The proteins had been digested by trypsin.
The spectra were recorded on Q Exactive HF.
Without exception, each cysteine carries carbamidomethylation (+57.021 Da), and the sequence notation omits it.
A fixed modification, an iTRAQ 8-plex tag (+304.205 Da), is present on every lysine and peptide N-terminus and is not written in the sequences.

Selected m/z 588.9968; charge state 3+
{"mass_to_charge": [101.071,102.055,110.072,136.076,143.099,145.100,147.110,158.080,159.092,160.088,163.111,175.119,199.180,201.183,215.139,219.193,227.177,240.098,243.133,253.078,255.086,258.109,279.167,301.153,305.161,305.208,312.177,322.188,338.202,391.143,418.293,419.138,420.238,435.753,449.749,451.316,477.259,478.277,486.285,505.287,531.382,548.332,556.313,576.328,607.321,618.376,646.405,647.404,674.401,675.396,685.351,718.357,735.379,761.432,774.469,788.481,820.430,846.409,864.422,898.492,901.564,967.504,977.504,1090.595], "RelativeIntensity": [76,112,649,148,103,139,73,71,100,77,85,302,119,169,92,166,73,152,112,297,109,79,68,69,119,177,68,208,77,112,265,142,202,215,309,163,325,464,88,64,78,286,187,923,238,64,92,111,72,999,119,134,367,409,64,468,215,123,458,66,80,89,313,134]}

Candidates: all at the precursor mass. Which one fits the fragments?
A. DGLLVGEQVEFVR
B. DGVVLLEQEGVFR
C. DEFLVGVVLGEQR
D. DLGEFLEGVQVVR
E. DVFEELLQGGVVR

The answer is B.

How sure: very strong, 99%
Assignments:
y(1)	175.12
y(2)	322.19
y(4)	478.28
y(5)	607.32
y(6)	735.38
y(7)	864.42
y(8)	977.50
y(9)	1090.60
b(1)	420.24
b(2)	477.26
b(3)	576.33
b(4)	675.40
b(5)	788.48
b(6)	901.56
y(2)-NH3	305.16
y(6)-NH3	718.36
y(7)-H2O	846.41
a(3)	548.33
a(4)	647.40
int(LL-CO)	199.18
int(LE-CO)	215.14
int(LL)	227.18
int(EQ-H2O)	240.10
int(LE)	243.13
int(EQ)	258.11
immonium Q	101.07
immonium E	102.06